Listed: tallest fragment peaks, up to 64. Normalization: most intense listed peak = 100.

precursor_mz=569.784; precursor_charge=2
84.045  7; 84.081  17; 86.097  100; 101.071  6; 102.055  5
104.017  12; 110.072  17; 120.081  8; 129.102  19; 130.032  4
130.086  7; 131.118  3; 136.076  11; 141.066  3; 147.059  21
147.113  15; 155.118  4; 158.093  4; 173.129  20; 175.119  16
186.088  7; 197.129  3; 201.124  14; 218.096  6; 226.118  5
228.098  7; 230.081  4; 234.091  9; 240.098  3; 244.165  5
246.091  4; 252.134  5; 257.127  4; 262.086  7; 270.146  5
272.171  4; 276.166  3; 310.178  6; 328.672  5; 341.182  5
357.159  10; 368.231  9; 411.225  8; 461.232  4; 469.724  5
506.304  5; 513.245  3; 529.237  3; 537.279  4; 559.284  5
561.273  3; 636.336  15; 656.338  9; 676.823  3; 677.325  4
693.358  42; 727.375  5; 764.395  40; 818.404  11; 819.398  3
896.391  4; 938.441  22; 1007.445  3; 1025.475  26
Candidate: ISC(pam)AGPQTYK (confidence 90%)
PTMs: propionamide on C3
Chemical formula: C49H79N13O16S
Calculated mass: 1137.5488 Da
Share of listed intensity explained: 65%
Bonds covered: 8 of 9
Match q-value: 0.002
Organism: Homo sapiens
Order taken from the database: P6-Q7
Peak identities: 86.097: imm. L/I, 693.358: y6, 764.395: y7, 1025.475: y9, 938.441: y8, 173.129: a2, 129.102: y1-H2O, 84.081: imm. K-NH3, 636.336: y5, 147.113: y1, 201.124: b2, 136.076: imm. Y, 357.159: b3-H2O, 234.091: internal-SC(pam)-CO, 411.225: y3, 84.045: imm. Q-NH3, 262.086: internal-SC(pam), 130.086: y1-NH3, 218.096: internal-C(pam)A-CO, 310.178: y2, 101.071: imm. Q, 469.724: y8^2, 226.118: internal-PQ, 246.091: internal-C(pam)A, 561.273: precursor-NH3^2, 513.245: y9^2

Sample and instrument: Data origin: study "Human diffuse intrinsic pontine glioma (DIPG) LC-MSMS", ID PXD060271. The sample material stems from Homo sapiens. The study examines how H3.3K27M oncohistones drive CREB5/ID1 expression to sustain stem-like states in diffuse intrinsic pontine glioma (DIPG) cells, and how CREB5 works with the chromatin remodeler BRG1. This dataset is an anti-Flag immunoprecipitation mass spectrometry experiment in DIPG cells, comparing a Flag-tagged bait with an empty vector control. Sample details: material: cells; extract: anti-Flag immunoprecipitation. Enzyme: trypsin. Fragment spectra were generated by HCD and measured on Q Exactive HF.